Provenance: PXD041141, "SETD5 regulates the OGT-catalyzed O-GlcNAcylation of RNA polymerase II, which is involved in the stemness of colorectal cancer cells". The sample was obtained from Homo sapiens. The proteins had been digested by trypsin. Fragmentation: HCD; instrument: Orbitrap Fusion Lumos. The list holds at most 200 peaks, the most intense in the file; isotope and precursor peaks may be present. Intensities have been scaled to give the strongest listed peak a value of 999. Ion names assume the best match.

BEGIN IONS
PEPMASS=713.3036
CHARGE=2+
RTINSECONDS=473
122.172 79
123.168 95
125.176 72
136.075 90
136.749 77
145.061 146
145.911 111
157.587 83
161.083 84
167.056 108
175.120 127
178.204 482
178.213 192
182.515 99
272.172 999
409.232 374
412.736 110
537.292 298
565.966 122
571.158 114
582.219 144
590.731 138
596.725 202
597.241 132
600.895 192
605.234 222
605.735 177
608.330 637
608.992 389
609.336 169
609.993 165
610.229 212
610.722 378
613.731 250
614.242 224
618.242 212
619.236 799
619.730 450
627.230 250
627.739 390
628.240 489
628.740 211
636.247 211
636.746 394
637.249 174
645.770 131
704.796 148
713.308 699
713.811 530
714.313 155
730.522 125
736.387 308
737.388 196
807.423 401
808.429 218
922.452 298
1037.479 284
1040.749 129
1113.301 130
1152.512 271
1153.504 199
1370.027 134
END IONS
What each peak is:
272.172  y2
713.308  precursor^2
608.330  y5
713.811  precursor^2 13C
807.423  y7
409.232  y3
736.387  y6
537.292  y4
922.452  y8
1037.479  y9
1152.512  y10
808.429  y7 13C
737.388  y6 13C
609.336  y5 13C
714.313  precursor^2 13C2
704.796  precursor-NH3^2
145.061  b2
175.120  y1
Sequences that fit: {"GSEDDDAQAQHPR": "very high, 99%"}
Calculated monoisotopic mass: 1424.5916 Da; Intensity explained: 41%; Cleavages seen: 11 of 12; Neutral mass: 1424.593 Da